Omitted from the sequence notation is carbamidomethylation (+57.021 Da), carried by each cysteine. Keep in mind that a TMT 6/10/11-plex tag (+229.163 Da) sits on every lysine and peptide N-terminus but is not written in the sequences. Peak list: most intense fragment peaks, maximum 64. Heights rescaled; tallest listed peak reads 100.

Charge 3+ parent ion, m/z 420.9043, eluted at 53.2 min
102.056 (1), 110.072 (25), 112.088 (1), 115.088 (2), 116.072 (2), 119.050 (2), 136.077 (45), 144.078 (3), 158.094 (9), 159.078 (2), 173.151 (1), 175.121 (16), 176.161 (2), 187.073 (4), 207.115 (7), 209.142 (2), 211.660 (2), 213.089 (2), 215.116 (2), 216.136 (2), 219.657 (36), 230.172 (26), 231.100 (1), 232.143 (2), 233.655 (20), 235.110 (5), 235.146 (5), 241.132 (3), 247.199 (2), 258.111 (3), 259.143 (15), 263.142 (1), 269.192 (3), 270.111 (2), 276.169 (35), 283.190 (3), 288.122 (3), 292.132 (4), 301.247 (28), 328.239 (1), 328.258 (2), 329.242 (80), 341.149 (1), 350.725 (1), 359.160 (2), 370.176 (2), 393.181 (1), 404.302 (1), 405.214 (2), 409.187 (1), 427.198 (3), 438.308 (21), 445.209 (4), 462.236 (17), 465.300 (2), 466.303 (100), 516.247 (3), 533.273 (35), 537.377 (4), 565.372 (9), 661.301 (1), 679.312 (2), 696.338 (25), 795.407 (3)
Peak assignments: 102.056 (immonium E), 110.072 (immonium H), 112.088 (immonium R-NH3), 136.077 (immonium Y), 158.094 (y1-NH3), 159.078 (GE-CO internal), 175.121 (y1), 187.073 (GE internal), 207.115 (YA-CO internal), 213.089 (ET-H2O internal), 230.172 (tag ion), 231.100 (ET internal), 233.655 (b2(2+)), 235.110 (YA internal), 235.146 (VY-CO internal), 258.111 (AGE internal), 259.143 (y2-NH3), 263.142 (VY internal), 270.111 (GET-H2O internal), 276.169 (y2), 283.190 (b3(2+)), 288.122 (GET internal), 292.132 (YAG internal), 301.247 (a1), 329.242 (b1), 359.160 (AGET internal), 405.214 (y3), 438.308 (a2), 445.209 (y4-NH3), 462.236 (y4), 466.303 (b2), 516.247 (y5-NH3), 533.273 (y5), 537.377 (a3), 565.372 (b3), 679.312 (y6-NH3), 696.338 (y6), 795.407 (y7)
Ranking:
* VHVYAGETR | 99%
Precursor mass error: +6.8 ppm
Matched intensity: 87%
Bond coverage: 8 of 8
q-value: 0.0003
From protein: Methylthioribose-1-phosphate isomerase (mtnA, B8FRM1)
Residues: 182-190
Protein's organism: Desulfitobacterium hafniense
Neutral mass: 1259.691 Da
Order not fixed by the main ion series: none

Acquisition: Organism: Desulfitobacterium hafniense DCB-2. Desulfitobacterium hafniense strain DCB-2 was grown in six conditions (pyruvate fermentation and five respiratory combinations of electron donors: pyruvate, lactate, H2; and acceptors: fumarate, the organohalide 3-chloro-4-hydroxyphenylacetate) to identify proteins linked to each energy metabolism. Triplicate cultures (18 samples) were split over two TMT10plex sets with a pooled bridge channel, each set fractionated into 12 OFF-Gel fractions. Proteolysis was carried out with trypsin. Mass spectrometer: Orbitrap Fusion Lumos. Fragmentation method: HCD.